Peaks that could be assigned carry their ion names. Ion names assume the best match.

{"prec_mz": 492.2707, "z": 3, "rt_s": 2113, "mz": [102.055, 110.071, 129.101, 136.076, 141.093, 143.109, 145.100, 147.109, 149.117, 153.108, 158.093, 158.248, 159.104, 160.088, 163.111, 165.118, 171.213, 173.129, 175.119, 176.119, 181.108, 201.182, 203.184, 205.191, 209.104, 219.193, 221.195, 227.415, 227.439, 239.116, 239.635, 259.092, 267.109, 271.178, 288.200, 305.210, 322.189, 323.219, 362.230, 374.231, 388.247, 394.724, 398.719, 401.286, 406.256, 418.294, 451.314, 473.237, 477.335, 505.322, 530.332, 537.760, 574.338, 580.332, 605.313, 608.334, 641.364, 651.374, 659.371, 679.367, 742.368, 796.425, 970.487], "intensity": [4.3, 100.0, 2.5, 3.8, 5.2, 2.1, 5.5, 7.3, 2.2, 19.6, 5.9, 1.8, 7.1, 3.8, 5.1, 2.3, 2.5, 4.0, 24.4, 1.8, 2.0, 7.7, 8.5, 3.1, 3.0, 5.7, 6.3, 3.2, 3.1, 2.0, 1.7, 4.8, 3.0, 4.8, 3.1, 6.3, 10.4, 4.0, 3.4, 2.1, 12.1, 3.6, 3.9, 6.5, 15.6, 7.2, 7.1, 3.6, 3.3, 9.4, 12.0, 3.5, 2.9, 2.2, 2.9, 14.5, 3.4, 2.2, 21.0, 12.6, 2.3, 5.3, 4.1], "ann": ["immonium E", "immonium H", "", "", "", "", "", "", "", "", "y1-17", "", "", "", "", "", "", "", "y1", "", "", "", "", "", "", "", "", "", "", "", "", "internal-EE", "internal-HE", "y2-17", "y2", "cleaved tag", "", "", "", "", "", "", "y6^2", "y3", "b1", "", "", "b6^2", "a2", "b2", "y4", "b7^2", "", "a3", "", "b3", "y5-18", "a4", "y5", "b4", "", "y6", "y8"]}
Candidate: (+304.21)-TVCAHEELLR [0.99]
Modified residues: an iTRAQ 8-plex tag on the N-terminus | Chemical formula: C56[13C]7H107N18[15N]O19S | Monoisotopic mass: 1473.7917 Da | Mass error: -0.9 ppm | Intensity explained: 61% | Backbone bonds with an ion: 9 of 9 | Taxon: Capra hircus | Neutral mass: 1473.790 Da

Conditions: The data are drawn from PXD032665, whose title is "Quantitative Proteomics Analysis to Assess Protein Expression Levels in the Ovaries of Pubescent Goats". Sampled organism(s): Capra hircus. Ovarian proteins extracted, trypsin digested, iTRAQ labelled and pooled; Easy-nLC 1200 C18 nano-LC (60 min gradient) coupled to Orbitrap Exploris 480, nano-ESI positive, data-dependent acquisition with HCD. The sample: strain: Anhui white goat; material: ovary; itraq mix: prepubertal and pubertal ovaries. enzyme=trypsin.